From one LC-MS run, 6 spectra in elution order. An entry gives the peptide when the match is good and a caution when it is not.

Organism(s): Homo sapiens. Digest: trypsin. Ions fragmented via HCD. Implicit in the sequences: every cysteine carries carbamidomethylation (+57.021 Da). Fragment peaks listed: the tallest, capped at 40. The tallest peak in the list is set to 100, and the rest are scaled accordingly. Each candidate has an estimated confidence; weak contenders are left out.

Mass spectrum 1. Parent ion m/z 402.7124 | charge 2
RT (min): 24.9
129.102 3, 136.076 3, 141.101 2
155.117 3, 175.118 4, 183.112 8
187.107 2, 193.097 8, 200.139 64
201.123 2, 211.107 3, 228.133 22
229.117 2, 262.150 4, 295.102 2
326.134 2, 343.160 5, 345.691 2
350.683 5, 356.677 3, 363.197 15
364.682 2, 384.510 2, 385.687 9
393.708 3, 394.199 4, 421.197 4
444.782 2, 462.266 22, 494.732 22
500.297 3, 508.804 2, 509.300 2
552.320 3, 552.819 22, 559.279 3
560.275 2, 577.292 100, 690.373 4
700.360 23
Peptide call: NLDVTSR (very strong)
Monoisotopic mass: 803.4137 Da; Protein match: DENN domain-containing protein 2C (DENND2C, Q68D51); Precursor neutral mass: 803.410 Da
Peak assignments: 577.292 -> y5; 200.139 -> a2; 462.266 -> y4; 228.133 -> b2; 363.197 -> y3; 183.112 -> internal VT-18; 343.160 -> b3; 690.373 -> y6; 394.199 -> p-17^2; 175.118 -> y1; 262.150 -> y2; 559.279 -> y5-18; 211.107 -> b2-17; 393.708 -> p-18^2; 229.117 -> internal LD; 201.123 -> internal VT; 345.691 -> y6^2; 326.134 -> b3-17

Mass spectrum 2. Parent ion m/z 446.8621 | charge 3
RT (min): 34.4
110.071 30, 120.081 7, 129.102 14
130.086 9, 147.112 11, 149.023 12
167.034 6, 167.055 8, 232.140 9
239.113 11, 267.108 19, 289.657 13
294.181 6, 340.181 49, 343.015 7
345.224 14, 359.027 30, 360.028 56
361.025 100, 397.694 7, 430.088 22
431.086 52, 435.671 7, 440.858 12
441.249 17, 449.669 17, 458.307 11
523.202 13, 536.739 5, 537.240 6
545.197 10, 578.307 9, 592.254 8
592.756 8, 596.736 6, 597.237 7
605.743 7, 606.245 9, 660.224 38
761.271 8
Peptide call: HEYDDTHFFK (very strong)
Monoisotopic mass: 1337.5677 Da; Protein match: DENN domain-containing protein 2C (DENND2C, Q68D51); Precursor neutral mass: 1337.564 Da
Peak assignments: 340.181 -> y5^2; 660.224 -> b5; 110.071 -> immonium H; 267.108 -> b2; 449.669 -> b7^2; 441.249 -> y3; 129.102 -> y1-18; 289.657 -> y4^2; 523.202 -> b8^2; 440.858 -> p-18^3; 147.112 -> y1; 239.113 -> a2; 545.197 -> b4; 130.086 -> y1-17; 578.307 -> y4; 592.756 -> y9-18^2 isotope; 592.254 -> y9-18^2; 761.271 -> b6; 120.081 -> immonium F; 397.694 -> y6^2; 597.237 -> b9^2 isotope; 537.240 -> y8^2 isotope; 294.181 -> y2; 596.736 -> b9^2; 536.739 -> y8^2

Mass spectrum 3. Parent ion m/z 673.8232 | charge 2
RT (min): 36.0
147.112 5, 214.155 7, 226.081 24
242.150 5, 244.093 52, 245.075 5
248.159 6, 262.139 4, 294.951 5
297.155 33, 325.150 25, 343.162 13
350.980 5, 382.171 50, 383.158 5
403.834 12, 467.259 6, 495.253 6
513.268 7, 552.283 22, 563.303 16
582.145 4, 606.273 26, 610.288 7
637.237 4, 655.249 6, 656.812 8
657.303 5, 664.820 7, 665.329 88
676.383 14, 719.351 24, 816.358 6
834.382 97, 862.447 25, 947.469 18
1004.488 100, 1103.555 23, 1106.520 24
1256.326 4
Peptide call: ENVGLDIN(deam)ENTK (weak) / ENVGLDINEN(deam)TK (weak)
The fragments leave the site open.
Protein match: DENN domain-containing protein 2C (DENND2C, Q68D51); Precursor neutral mass: 1345.632 Da
Peak assignments for the leading candidate: 1004.488 -> y9; 834.382 -> y7; 244.093 -> b2; 382.171 -> b4-18; 606.273 -> y5; 325.150 -> b3-18; 719.351 -> y6; 226.081 -> b2-18; 1103.555 -> y10; 552.283 -> y10^2; 947.469 -> y8; 343.162 -> b3; 610.288 -> b6-18; 664.820 -> p-18^2; 513.268 -> b5; 248.159 -> y2; 495.253 -> b5-18; 245.075 -> internal N(deam)E; 147.112 -> y1; 383.158 -> b4-17

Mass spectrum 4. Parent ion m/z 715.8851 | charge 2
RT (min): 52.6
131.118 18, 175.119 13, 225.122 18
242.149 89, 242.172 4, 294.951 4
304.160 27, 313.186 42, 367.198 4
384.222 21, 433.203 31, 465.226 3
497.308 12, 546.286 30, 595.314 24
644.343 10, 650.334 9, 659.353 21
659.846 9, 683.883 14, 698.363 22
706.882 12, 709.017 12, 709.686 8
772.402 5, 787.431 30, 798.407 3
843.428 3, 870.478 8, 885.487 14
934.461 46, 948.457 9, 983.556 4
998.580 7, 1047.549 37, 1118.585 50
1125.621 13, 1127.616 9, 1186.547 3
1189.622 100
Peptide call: LQAALM(ox)QILEER (very strong)
Monoisotopic mass: 1429.7599 Da; Protein match: DENN domain-containing protein 2C (DENND2C, Q68D51); Precursor neutral mass: 1429.756 Da
Peak assignments: 1189.622 -> y10; 242.149 -> b2; 1118.585 -> y9; 934.461 -> y7; 313.186 -> b3; 1047.549 -> y8; 433.203 -> y3; 546.286 -> y4; 787.431 -> y6; 304.160 -> y2; 595.314 -> y10^2; 659.353 -> y11^2; 384.222 -> b4; 225.122 -> b2-17; 885.487 -> b8; 683.883 -> p-64^2; 175.119 -> y1; 1125.621 -> y10-64; 706.882 -> p-18^2; 497.308 -> b5; 644.343 -> b6; 1127.616 -> b10; 650.334 -> y11-18^2; 998.580 -> b9; 772.402 -> b7; 367.198 -> b4-17; 983.556 -> y8-64

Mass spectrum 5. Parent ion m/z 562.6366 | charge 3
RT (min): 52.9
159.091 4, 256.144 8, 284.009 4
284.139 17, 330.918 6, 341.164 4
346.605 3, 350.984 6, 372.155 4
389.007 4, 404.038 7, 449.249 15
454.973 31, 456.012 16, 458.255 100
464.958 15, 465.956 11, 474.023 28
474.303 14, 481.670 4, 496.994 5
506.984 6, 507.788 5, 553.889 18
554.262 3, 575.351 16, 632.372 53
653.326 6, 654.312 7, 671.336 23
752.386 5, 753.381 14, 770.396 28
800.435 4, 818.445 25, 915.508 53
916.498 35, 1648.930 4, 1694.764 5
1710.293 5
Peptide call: VSLQENVPWGTSVLR as its M+1 isotope (strong)
Monoisotopic mass: 1683.8944 Da; Protein match: Protocadherin gamma-B1 (PCDHGB1, Q9Y5G3); Precursor neutral mass: 1684.888 Da (M+1 peak)
Peak assignments: 458.255 -> y8^2; 915.508 -> y8; 632.372 -> y6; 770.396 -> b7; 818.445 -> y7; 671.336 -> b6; 284.139 -> internal PW; 575.351 -> y5; 449.249 -> y8-18^2; 753.381 -> b7-17; 474.303 -> y4; 256.144 -> internal PW-28; 654.312 -> b6-17; 653.326 -> b6-18; 507.788 -> y9^2; 752.386 -> b7-18; 800.435 -> y7-18; 159.091 -> immonium W

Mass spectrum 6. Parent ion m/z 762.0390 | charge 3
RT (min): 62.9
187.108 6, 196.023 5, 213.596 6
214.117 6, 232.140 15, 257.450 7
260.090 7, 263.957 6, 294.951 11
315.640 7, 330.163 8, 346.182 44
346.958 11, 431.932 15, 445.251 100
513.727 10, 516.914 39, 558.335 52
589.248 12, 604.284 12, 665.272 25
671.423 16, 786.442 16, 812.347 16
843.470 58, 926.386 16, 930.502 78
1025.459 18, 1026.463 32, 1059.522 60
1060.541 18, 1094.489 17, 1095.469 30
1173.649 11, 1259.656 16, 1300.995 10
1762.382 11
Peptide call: VSAEDYFNVSLESGDLLVNGR (very strong)
Monoisotopic mass: 2283.1019 Da; Protein match: Protocadherin gamma-B1 (PCDHGB1, Q9Y5G3); Precursor neutral mass: 2283.095 Da
Peak assignments: 445.251 -> y4; 930.502 -> y9; 1059.522 -> y10; 843.470 -> y8; 558.335 -> y5; 346.182 -> y3; 1095.469 -> b10-17; 665.272 -> b6; 1025.459 -> b9; 1094.489 -> b10-18; 812.347 -> b7; 926.386 -> b8; 1259.656 -> y12; 786.442 -> y7; 671.423 -> y6; 232.140 -> y2; 330.163 -> internal SLE; 260.090 -> internal SGD; 214.117 -> internal NV; 187.108 -> b2